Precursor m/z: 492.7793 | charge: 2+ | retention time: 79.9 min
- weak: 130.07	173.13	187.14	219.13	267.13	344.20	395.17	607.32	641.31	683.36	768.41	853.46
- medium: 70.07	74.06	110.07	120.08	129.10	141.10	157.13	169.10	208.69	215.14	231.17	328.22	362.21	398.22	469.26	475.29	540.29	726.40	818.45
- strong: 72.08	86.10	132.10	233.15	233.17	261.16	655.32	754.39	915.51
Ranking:
  FLHAADVVL (0.99)
Modified residues: none; Molecular formula: C47H73N11O12; Backbone bonds with an ion: 7 of 8; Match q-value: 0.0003; Species: Homo sapiens; Observed mass: 983.544 Da
Peaks accounted for:
ion	m/z
imm V	72.08
imm L/I	86.10
imm H	110.07
imm F	120.08
y1	132.10
y2	231.17
a2	233.17
b2	261.16
internal-HAAD	395.17
b3	398.22
b4	469.26
b5	540.29
b6	655.32
a7	726.40
b7	754.39
b8	853.46

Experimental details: Sample from Homo sapiens. The sample: material: lung tumor tissue; clinical group: non-small cell lung carcinoma; extract: MHC class I immunoprecipitation (W6/32), eluted peptides. The workflow contained no protease digestion step. The instrument used was orbitrap.